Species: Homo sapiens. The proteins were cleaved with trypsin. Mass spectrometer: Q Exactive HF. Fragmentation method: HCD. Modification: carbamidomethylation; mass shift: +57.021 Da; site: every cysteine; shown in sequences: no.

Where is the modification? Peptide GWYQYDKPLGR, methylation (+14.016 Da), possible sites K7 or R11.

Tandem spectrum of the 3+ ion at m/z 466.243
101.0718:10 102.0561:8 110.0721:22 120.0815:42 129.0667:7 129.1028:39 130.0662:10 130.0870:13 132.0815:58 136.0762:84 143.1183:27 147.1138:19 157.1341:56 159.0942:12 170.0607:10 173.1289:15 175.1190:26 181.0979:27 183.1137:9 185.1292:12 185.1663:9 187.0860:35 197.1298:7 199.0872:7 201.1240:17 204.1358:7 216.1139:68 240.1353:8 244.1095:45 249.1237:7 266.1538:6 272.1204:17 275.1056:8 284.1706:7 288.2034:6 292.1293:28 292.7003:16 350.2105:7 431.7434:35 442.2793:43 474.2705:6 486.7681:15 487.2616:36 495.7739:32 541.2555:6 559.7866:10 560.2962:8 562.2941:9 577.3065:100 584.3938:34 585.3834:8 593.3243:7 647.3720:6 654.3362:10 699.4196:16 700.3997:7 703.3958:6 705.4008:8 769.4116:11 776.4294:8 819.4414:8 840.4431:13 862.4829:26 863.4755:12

Assigned site K7: GWYQYDK[Methyl]PLGR. Compatible with y1 at 175.1190 and y4 at 442.2793: K7. Not compatible: R11.

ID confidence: good
Peak identities: y1 = 175.1190 | y4 = 442.2793 | y5 = 584.3938 | y5 2+ = 292.7003 | y6 = 699.4196 | y6 2+ = 350.2105 | y7 = 862.4829 | y7 2+ = 431.7434 | y8 2+ = 495.7739 | y9 2+ = 577.3065 | b2 = 244.1095 | y8-H2O 2+ = 486.7681 | y8-NH3 2+ = 487.2616 | a2 = 216.1139 | int(YQ) = 292.1293 | imm. Q = 101.0718 | imm. Y = 136.0762 | imm. W = 159.0942